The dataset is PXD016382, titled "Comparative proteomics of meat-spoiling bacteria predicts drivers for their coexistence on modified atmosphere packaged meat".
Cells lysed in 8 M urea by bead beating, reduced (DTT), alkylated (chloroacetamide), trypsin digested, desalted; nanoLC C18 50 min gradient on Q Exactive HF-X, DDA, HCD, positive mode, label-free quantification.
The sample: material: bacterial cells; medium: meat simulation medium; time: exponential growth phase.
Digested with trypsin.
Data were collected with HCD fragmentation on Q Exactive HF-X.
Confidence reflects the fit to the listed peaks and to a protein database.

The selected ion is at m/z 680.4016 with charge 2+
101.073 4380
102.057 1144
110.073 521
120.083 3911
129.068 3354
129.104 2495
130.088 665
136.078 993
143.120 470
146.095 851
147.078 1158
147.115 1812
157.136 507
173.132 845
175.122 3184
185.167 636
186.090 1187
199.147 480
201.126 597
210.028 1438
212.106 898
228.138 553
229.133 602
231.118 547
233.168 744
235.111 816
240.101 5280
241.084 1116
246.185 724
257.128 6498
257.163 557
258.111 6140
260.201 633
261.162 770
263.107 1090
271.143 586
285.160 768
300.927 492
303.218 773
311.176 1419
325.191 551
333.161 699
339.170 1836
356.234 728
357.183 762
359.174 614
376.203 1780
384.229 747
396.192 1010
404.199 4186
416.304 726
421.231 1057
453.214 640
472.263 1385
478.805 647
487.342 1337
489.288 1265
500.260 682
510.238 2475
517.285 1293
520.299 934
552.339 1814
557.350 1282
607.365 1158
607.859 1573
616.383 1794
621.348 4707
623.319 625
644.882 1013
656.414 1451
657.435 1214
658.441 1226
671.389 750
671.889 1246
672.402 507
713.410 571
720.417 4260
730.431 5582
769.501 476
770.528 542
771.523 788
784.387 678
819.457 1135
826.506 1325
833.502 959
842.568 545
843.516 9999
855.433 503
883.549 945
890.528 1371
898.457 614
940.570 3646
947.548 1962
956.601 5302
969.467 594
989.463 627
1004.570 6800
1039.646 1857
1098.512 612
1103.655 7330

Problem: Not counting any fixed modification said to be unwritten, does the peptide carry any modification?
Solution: Modifications to report: none.

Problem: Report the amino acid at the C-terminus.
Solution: Arginine, written R.

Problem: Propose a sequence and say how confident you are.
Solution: AGQFILNEALKR
Est. probability: 99%

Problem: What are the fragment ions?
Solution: 101.07: a2; 102.06: immonium E; 120.08: immonium F; 129.07: b2; 175.12: y1; 186.09: int. GQ; 228.14: int. LN; 229.13: a3; 233.17: int. FI-CO; 240.10: b3-NH3; 257.13: b3; 261.16: int. FI; 303.22: y2; 333.16: int. GQF; 376.20: a4; 404.20: b4; 416.30: y3; 478.81: y8^2+; 487.34: y4; 489.29: a5; 500.26: b5-NH3; 517.29: b5; 552.34: y9^2+; 607.37: y10-H2O^2+; 607.86: y10-NH3^2+; 616.38: y5; 644.88: y11^2+; 671.39: precursor-H2O^2+; 671.89: precursor-NH3^2+; 713.41: y6-NH3; 730.43: y6; 843.52: y7; 956.60: y8
Looks chimeric with: EQVGGGLVTVM[+15.9949]VR [z=2] - 258.11: b2; 357.18: b3; 421.23: y3; 520.30: y4; 621.35: y5; 720.42: y6; 833.50: y7; 890.53: y8; 947.55: y9; 1004.57: y10